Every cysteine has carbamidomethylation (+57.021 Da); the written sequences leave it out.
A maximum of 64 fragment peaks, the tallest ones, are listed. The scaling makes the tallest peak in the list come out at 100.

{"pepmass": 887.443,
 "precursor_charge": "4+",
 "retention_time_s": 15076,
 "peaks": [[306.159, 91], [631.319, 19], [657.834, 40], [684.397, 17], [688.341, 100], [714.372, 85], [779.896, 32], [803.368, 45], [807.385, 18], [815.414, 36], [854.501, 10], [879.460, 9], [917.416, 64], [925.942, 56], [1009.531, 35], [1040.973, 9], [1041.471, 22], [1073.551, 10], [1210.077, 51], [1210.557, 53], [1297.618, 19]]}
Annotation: {"y2": 306.159, "y5": 631.319, "y6": 688.341, "y7": 803.368, "y8": 917.416, "y16++": 925.942, "y18++": 1040.973, "y21++": 1210.077, "b7": 684.397, "b9": 854.501, "y18++ M+1": 1041.471}
Matches:
* VSGVLLDLGVSSPQLDDPERGFSFLNDGPLDMR selected as M+1, 0.80
* VSGVLLDLGVSSPQ[Deamidated]LDDPERGFSFLNDGPLDMR, 0.05
Either deamidation, or the instrument picked a heavier isotope.
Source protein: Ribosomal RNA small subunit methyltransferase H (rsmH, Q88N84); Measured neutral mass: 3545.743 Da (M+1 peak)

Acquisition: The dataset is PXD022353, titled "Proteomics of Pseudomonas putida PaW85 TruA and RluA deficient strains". In terms of species, the sample is from Pseudomonas putida KT2440. The sample: strain: PaW85 (KT2440 isogenic); material: whole cells; genotype: rluA deletion; medium: M9 glucose + casamino acids; time: mid-log phase. Enzymatic digestion was performed using trypsin. Measured on LTQ Orbitrap XL.